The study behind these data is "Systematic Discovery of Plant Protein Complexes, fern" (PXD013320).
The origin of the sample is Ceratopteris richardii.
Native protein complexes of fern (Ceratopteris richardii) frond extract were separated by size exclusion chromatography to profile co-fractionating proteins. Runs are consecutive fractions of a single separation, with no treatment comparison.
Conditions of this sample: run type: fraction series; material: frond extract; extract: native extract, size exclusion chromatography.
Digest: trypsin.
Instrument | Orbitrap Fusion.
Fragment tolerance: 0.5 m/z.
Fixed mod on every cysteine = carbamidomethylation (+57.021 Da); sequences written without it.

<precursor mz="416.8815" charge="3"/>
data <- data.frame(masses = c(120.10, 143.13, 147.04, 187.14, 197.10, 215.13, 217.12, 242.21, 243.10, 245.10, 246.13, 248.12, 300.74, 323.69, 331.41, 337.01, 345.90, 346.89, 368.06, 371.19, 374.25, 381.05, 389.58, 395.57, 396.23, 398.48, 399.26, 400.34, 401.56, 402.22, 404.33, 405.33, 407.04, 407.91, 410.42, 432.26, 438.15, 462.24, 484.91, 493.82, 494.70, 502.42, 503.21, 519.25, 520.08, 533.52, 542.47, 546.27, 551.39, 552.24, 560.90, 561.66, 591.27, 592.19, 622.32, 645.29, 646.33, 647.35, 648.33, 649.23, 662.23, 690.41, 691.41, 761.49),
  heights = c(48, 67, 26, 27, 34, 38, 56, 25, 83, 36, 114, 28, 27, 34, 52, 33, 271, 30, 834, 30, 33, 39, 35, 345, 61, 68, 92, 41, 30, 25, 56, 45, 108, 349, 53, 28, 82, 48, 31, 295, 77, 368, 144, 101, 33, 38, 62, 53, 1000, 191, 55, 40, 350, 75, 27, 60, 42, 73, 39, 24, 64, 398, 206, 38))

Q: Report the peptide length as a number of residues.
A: Length: 10 residues.

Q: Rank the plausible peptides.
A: FPEM[Oxidation]KPQEVK
Probability: 99%
Runners-up: -

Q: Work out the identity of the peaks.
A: 147.04 [y1], 217.12 [a2], 245.10 [b2], 246.13 [y2], 300.74 [y5++], 368.06 [y9+++], 374.25 [b3], 438.15 [y7++ or b7++], 502.42 [b8++], 551.39 [y9++]

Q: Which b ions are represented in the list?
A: b2, b3 and b8.

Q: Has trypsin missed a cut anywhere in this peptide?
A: No missed sites.

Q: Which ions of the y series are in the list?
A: y1, y2, y5 and y9.